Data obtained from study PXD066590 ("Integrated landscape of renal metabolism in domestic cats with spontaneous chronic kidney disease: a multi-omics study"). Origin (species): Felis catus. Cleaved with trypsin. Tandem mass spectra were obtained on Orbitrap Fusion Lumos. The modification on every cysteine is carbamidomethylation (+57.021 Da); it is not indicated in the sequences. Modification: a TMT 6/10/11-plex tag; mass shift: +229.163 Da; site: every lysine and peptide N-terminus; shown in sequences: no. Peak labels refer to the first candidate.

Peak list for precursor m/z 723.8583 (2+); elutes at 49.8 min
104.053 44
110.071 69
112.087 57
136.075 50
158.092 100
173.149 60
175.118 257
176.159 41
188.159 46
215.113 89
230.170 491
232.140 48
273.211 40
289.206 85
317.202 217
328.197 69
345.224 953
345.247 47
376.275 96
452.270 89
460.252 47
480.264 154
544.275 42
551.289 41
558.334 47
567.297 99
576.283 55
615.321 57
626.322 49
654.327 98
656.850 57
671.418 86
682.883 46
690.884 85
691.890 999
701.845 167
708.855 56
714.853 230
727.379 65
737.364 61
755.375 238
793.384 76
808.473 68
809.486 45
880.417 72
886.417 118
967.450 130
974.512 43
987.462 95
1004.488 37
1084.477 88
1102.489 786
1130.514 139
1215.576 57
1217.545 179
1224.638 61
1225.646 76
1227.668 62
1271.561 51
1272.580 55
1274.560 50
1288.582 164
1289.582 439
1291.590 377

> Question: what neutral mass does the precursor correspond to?
Neutral mass = 2 × (m/z − 1.00728) = 1445.702 Da.

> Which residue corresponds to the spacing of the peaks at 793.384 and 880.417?
Difference 87.033, in line with serine (S) (residue mass 87.032).

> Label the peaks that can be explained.
175.118 = y1 +R, 232.140 = y2 +G, 345.224 = y3 +L, 460.252 = y4 +D, 793.384 = y7 +TMT, 880.417 = y8 +S, 967.450 = y9 +S, 1130.514 = y10 +Y, 317.202 = b1 +S, 480.264 = b2 +Y, 567.297 = b3 +S, 654.327 = b4 +S, 755.375 = b5 +T, 886.417 = b6 +M, 987.462 = b7 +T, 1102.489 = b8 +D, 1215.576 = b9 +L, 158.092 = y1-NH3, 215.113 = y2-NH3, 328.197 = y3-NH3, 544.275 = y5-NH3, 737.364 = b5-H2O, 1084.477 = b8-H2O, 289.206 = a1, 452.270 = a2, 727.379 = a5, 714.853 = precursor-H2O++, 104.053 = Imm-M, 112.087 = Imm-R-NH3, 136.075 = Imm-Y, 230.170 = tag ion

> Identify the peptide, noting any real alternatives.
SYSSTMTDLGR [99%]

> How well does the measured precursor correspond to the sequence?
Calc. m/z 723.8584, error -0.2 ppm.

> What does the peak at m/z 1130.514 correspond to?
m/z 1130.514 is assigned as y10, that is, the last 10 residues (YSSTMTDLGR), charge 1+.

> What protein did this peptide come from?
Sorbin and SH3 domain containing 2 (SORBS2, A0ABI7X4B2), residues 1244 to 1254.

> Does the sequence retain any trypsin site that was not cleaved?
Missed sites: 0.